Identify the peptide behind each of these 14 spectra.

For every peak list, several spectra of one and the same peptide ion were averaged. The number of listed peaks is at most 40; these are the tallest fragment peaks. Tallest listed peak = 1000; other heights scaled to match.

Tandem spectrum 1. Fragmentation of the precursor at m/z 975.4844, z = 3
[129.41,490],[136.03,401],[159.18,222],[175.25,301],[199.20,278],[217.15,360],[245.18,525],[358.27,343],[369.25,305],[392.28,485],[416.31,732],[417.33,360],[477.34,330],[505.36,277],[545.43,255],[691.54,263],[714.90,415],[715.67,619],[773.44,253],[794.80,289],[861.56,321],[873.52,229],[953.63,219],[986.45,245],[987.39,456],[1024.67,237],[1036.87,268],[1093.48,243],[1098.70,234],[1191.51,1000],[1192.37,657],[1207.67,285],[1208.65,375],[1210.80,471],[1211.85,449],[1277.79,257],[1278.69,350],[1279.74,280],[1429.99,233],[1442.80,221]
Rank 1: FPFIPVGDMSGEVVELGSGVTDFKPGDK [90%]
Formula: C133H202N30O42S
Annotation:
217.15: a2
245.18: b2
392.28: b3
416.31: y4
505.36: b4
691.54: y6
873.52: b8
986.45: b9-H2O
1191.51: b23^2
1207.67: y12
1210.80: y24^2
1277.79: b12

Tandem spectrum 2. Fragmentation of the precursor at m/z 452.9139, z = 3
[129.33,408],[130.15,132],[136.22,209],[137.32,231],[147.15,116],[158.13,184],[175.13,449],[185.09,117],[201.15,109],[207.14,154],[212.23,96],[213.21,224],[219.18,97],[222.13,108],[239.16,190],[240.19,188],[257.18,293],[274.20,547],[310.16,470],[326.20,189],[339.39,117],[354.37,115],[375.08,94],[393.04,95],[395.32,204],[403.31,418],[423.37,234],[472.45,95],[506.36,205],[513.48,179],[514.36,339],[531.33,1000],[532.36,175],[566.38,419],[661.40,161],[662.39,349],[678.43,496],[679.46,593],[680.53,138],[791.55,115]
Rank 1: KQPPDLFQEVR [99%]
Formula: C61H97N17O18
Annotation:
129.33: b2^2
158.13: y1-NH3
175.13: y1
239.16: b2-H2O
257.18: b2
274.20: y2
326.20: a3
354.37: b3
403.31: y3
423.37: a4
531.33: y4
532.36: y4 13C
566.38: b5
661.40: b6-H2O or y5-NH3
678.43: y5
679.46: b6
680.53: b6 13C
791.55: y6

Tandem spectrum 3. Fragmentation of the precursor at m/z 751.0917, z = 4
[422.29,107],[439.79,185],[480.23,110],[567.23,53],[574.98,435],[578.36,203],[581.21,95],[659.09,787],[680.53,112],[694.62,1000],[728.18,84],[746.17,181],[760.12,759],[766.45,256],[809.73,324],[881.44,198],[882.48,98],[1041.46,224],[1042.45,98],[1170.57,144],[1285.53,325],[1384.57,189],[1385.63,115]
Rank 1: HIM(+15.99)IHAGNGNSVSALVVDEC(+57.02)DSTVGC(+57.02)DK [90%]
Formula: C121H197N37O46S3 | Organism: Zea mays
Annotation:
422.29: y3
567.23: b17-H2O^3
574.98: b11^2
578.36: y5
659.09: b13-H2O^2
694.62: b14-H2O^2
746.17: b21^3
760.12: b15^2
766.45: y7
809.73: b16^2
881.44: y8
882.48: y8 13C
1041.46: y9
1042.45: y9 13C
1170.57: y10
1285.53: y11
1384.57: y12
1385.63: y12 13C

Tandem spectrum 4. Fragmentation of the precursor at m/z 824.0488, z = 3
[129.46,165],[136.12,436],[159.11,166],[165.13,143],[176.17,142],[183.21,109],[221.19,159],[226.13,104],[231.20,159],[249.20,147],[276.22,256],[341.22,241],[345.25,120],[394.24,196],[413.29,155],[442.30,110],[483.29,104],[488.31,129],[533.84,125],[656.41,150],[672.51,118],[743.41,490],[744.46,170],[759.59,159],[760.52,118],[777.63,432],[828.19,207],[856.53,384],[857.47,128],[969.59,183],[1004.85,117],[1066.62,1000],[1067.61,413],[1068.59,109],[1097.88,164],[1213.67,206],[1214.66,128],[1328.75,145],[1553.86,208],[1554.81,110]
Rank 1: FTYAWM(+15.99)TPQDFPLLSSRPHC(+57.02) [85%]; alternatively FTYAW(+15.99)MTPQDFPLLSSRPHC(+57.02) [15%]
Formula: C113H160N28O31S2
Annotation, assuming the first:
136.12: imm Y
159.11: imm W
221.19: a2
231.20: b2-H2O
249.20: b2
394.24: b3-H2O
413.29: y3
483.29: b4
533.84: y9^2
656.41: y5
743.41: y6
744.46: y6 13C
777.63: y13^2
828.19: y14^2
856.53: y7
857.47: y7 13C
969.59: y8
1066.62: y9
1067.61: y9 13C
1213.67: y10
1214.66: y10 13C
1328.75: y11
1553.86: y13
1554.81: y13 13C

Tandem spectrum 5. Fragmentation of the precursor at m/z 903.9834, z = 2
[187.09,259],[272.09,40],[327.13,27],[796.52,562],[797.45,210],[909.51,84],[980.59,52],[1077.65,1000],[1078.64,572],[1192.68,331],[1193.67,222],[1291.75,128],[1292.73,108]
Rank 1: GEEAEVDPALPGLAAVLR [90%]
Formula: C79H131N21O27
Annotation:
187.09: b2
796.52: y8
797.45: y8 13C
909.51: y9
980.59: y10
1077.65: y11
1078.64: y11 13C
1192.68: y12
1193.67: y12 13C
1291.75: y13
1292.73: y13 13C

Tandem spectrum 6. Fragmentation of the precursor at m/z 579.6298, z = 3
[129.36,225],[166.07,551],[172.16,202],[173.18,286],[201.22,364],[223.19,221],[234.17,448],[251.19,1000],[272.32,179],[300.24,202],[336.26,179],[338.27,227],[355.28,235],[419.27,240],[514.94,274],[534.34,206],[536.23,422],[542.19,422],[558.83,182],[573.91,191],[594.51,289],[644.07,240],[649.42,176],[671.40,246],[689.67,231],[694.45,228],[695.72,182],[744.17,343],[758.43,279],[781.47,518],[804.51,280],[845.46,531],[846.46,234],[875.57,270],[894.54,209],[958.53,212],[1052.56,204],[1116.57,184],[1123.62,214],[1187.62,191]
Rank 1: IHSLVASALSSHDM(+15.99)PR [99%]
Formula: C73H121N23O24S
Annotation:
223.19: a2
251.19: b2
272.32: y2
336.26: y5^2
338.27: b3
419.27: y3
534.34: y4
542.19: y15^3
558.83: y10^2
573.91: prec-H2O^3
594.51: y11^2
644.07: y12^2
671.40: y5
744.17: y14^2
758.43: y6
845.46: y7
846.46: y7 13C
958.53: y8
1116.57: y10
1187.62: y11

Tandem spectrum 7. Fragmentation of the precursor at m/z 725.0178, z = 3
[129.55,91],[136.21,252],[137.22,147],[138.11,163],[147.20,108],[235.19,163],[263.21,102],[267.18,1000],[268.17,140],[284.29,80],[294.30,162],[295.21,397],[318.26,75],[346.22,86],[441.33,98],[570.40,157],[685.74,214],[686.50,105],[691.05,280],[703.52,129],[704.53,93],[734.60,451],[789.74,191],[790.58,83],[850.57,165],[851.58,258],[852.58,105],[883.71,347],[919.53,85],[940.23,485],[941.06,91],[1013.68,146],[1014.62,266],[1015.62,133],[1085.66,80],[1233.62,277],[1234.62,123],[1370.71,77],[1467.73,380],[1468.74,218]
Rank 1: FFLGLQPHGQEAYDEFFK [99%]
Formula: C105H141N23O28
Annotation:
136.21: imm Y
147.20: y1
267.18: a2
294.30: y2
295.21: b2
441.33: y3
570.40: y4
685.74: y11^2
734.60: y12^2
883.71: y15^2
919.53: y7
940.23: y16^2
1013.68: y17^2
1233.62: y10
1234.62: y10 13C
1370.71: y11
1467.73: y12
1468.74: y12 13C

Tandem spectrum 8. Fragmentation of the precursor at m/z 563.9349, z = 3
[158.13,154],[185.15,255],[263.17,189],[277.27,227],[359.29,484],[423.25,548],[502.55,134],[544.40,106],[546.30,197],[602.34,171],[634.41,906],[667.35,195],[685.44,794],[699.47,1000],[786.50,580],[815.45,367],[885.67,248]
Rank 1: HADVFDELEQM(+15.99)ALR [90%]
Formula: C72H112N20O25S
Annotation:
158.13: y1-NH3
359.29: y3
423.25: b4
634.41: y5
667.35: b6-H2O
685.44: b6

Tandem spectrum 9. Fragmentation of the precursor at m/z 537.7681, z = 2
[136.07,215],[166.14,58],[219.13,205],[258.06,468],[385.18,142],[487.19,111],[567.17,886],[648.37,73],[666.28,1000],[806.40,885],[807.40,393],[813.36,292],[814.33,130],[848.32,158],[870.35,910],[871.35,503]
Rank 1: GFGFVSM(+15.99)VSK [90%]
Formula: C49H75N11O14S
Annotation:
567.17: y5
648.37: y6-H2O
666.28: y6
813.36: y7
814.33: y7 13C
870.35: y8
871.35: y8 13C

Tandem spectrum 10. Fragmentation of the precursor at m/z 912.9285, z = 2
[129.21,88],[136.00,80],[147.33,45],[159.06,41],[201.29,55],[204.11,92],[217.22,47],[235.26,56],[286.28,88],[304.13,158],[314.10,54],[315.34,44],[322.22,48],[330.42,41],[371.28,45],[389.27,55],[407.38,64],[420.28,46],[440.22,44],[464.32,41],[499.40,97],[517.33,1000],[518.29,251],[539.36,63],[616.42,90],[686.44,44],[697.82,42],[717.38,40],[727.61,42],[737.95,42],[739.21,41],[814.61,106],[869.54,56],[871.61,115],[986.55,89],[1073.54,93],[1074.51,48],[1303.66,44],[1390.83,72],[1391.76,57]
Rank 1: FSSLSTESN(+0.98)GPTVPSEGK [99%]
Formula: C77H121N19O32
Annotation:
129.21: y1-H2O
147.33: y1
204.11: y2
217.22: b2-H2O
235.26: b2
304.13: b3-H2O
322.22: b3
407.38: a4
420.28: y4
499.40: y5-H2O
517.33: y5
518.29: y5 13C
616.42: y6
717.38: y7
814.61: y8
871.61: y9
986.55: y10
1073.54: y11
1074.51: y11 13C
1303.66: y13
1390.83: y14
1391.76: y14 13C

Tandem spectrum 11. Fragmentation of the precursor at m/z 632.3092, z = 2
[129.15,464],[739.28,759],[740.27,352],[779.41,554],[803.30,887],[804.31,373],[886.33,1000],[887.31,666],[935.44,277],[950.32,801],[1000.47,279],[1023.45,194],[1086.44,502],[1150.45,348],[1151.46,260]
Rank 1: ISLFNM(+15.99)M(+15.99)TFK [90%]
Formula: C57H90N12O16S2
Annotation:
129.15: y1-H2O
803.30: y6
804.31: y6 13C
950.32: y7
1150.45: y9
1151.46: y9 13C

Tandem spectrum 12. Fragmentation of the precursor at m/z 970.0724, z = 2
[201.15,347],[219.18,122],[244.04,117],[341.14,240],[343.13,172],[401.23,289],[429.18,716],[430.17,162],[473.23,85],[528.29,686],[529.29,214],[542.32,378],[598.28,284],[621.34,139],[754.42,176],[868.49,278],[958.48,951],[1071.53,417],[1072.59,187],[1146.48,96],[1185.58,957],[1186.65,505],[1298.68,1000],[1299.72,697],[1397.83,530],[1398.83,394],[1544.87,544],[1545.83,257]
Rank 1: IPALFVINISSGEVRPVK [90%]
Formula: C90H151N23O24
Annotation:
343.13: y3
542.32: b5
598.28: y5
754.42: b7
868.49: b8
958.48: y9
1071.53: y10
1072.59: y10 13C
1185.58: y11
1186.65: y11 13C
1298.68: y12
1299.72: y12 13C
1397.83: y13
1398.83: y13 13C
1544.87: y14
1545.83: y14 13C

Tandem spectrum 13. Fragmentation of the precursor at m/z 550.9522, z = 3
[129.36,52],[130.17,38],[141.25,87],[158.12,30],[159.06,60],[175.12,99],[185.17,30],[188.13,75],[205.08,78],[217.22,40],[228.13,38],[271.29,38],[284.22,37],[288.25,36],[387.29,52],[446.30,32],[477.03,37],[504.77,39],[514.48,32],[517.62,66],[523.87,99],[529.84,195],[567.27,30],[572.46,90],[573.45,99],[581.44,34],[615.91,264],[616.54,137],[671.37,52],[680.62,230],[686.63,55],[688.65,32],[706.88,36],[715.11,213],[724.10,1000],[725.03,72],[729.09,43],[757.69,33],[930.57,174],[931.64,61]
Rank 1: GM(+15.99)SESGRPFLWVLR [99%]
Formula: C74H115N21O20S
Annotation:
158.12: y1-NH3
159.06: imm W
175.12: y1
205.08: b2
271.29: y2-NH3
288.25: y2
387.29: y3
572.46: y9^2
573.45: y4
615.91: y10^2
671.37: y11-H2O^2
680.62: y11^2
715.11: y12-H2O^2
724.10: y12^2
930.57: y7
931.64: y7 13C

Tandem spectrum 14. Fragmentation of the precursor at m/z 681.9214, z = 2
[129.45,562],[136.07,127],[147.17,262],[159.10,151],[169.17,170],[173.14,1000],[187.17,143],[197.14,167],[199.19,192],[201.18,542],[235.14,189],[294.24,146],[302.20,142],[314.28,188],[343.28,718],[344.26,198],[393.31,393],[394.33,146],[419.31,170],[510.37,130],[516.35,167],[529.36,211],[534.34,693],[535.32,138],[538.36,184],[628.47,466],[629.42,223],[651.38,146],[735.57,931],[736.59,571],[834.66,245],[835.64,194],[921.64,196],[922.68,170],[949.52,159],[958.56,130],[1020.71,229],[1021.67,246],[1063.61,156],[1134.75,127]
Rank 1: KTEAVVPPVVPVK [90%]
Formula: C64H111N15O17
Annotation:
147.17: y1
343.28: y3
529.36: b5
628.47: b6
629.42: b6 13C
735.57: y7
736.59: y7 13C
834.66: y8
921.64: b9
1020.71: b10

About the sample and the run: The biological source of the sample is Zea mays. Tandem mass spectra were obtained by HCD. Fragments were measured at unit resolution, so match them within 0.5 m/z.